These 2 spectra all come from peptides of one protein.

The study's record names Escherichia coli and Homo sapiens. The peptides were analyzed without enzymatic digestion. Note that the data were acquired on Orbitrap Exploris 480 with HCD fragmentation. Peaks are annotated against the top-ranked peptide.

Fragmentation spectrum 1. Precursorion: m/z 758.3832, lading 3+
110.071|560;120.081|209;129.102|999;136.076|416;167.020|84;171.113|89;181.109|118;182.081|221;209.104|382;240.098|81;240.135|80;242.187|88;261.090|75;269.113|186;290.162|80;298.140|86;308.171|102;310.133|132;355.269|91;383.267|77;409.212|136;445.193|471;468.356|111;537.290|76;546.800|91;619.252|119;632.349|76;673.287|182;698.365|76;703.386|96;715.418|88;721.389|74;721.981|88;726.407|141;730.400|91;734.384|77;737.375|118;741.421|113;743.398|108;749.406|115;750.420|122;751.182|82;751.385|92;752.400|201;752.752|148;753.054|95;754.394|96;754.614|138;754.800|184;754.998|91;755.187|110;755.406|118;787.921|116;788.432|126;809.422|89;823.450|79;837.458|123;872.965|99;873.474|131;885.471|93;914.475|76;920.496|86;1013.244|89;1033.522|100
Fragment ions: {"immonium H": 110.07, "immonium Y": 136.08, "a2+": 181.11, "y1+": 182.08, "b2+": 209.10, "y2+": 269.11, "b3-H2O+": 290.16, "b3+": 308.17, "b4+": 409.21, "b10++": 546.80, "b6-H2O+": 632.35, "b7-H2O+": 703.39, "b7+": 721.39, "b14-H2O++": 743.40, "b14++": 752.40, "b15++": 787.92, "b16++": 837.46, "b17++": 872.97, "b17++ isotope": 873.47}
Assignment: HAVTQLANRTPGKEAVAMESY [secure, 99%]

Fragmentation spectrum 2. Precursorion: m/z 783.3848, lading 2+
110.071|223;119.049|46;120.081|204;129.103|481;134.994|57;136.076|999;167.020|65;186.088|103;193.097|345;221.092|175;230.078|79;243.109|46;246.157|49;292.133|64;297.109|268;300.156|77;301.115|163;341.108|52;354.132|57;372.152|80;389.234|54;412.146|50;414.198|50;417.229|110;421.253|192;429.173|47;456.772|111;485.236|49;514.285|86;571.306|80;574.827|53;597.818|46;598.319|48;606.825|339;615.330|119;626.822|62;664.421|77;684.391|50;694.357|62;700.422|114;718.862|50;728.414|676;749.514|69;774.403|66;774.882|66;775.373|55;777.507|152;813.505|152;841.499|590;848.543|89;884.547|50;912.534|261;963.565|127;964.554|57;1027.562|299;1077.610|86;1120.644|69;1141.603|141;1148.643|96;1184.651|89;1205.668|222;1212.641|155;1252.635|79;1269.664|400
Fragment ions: {"immonium Y": 136.08, "int. NA": 186.09, "int. GY-CO": 193.10, "int. GY": 221.09, "int. DN": 230.08, "int. NAG": 243.11, "y2+": 297.11, "int. IAD": 300.16, "int. ADN": 301.12, "y3+": 354.13, "int. ADNA": 372.15, "a3+": 389.23, "int. IADN": 414.20, "b3+": 417.23, "b7++": 421.25, "b8++": 456.77, "b4+": 514.29, "b10++": 571.31, "b11-H2O++": 597.82, "b11-H2O++ isotope": 598.32, "b11++": 606.83, "b5+": 615.33, "b12-NH3++": 626.82, "a6+": 700.42, "b6+": 728.41, "a7+": 813.51, "b7+": 841.50, "b8+": 912.53, "b9-CH4SO+": 963.57, "b9+": 1027.56, "b10-CH4SO+": 1077.61, "b10+": 1141.60, "b11-CH4SO+": 1148.64, "a11+": 1184.65, "b12-CH4SO+": 1205.67, "b11+": 1212.64, "b12-NH3+": 1252.64, "b12+": 1269.66}
Assignment: RM[+15.9949]LPTIIADNAGYD [secure, 99%]

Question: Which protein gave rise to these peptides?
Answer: T-complex protein 1 subunit beta (CCT2, P78371, Homo sapiens).

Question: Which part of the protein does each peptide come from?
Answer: HAVTQLANRTPGKEAVAMESY (419-439), RMLPTIIADNAGYD (444-457).

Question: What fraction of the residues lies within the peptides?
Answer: 35 of its 535 residues (7%).